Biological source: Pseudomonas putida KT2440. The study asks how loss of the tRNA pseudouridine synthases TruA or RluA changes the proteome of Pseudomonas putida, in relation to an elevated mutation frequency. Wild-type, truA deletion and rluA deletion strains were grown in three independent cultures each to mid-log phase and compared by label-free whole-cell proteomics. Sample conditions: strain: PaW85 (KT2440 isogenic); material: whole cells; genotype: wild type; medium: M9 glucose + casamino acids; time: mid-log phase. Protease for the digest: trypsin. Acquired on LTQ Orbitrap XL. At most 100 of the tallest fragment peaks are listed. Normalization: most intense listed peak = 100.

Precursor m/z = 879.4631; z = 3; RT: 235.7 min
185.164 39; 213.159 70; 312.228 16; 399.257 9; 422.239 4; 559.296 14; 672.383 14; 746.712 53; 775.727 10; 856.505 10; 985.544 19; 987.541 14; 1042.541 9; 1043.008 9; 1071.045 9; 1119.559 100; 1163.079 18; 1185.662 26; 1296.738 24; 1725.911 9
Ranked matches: {"IVVSPGPC(+57.02)TPSEAGVSIEAILHFAGK": "fairly confident, 90%"}
PTMs: carbamidomethylation on C8
Theoretical neutral mass: 2635.3680 Da
Precursor mass error: -0.2 ppm
Matched intensity: 77%
Bond coverage: 11 of 25
Peak identities:
mz,ion
1119.56,y22++
213.16,b2
185.16,a2
1185.66,y11
985.54,y9
1163.08,y23++
312.23,b3
559.30,y5
672.38,y6
775.73,y23+++
856.51,y8
1725.91,y17
399.26,b4
1071.05,y21++
422.24,y4